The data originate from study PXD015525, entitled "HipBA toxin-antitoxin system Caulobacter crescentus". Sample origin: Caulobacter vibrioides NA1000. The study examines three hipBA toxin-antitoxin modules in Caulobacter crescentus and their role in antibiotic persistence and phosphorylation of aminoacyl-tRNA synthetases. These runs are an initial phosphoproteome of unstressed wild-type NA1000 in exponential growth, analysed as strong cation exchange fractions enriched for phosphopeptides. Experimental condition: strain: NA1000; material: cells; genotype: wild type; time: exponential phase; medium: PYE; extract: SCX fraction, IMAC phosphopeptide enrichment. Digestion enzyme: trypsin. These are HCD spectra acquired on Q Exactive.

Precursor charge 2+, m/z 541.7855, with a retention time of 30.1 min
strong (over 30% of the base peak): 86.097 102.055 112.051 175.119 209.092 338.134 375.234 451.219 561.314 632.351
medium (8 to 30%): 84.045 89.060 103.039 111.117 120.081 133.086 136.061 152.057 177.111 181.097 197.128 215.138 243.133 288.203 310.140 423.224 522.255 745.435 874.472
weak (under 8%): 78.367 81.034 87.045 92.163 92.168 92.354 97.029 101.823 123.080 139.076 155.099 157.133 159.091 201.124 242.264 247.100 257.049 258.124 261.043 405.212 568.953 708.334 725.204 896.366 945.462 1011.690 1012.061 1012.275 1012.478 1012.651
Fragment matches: 84.045 [a1], 86.097 [imm(L/I)], 102.055 [imm(E)], 159.091 [imm(W)], 175.119 [y1], 181.097 [a2], 201.124 [int. SL], 209.092 [b2], 215.138 [int. EL-CO], 243.133 [int. EL], 258.124 [int. AW], 288.203 [y2], 310.140 [a3], 338.134 [b3], 375.234 [y3], 423.224 [a4], 451.219 [b4], 522.255 [b5], 561.314 [y4], 632.351 [y5], 708.334 [b6], 745.435 [y6], 874.472 [y7]
Suggested sequence: (pyro)-QPELAWSLR
Confidence in the match: 99%
Modified residues: cyclisation to pyroglutamate on the N-terminus | Formula: C50H75N13O14 | Theoretical neutral mass: 1081.5556 Da | Precursor error: +0.7 ppm | Matched intensity: 71% | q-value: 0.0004 | Source protein: Glutathione hydrolase proenzyme (CCNA_01035, A0A0H3C5B7) | Residues whose order the peaks leave open: Q1-P2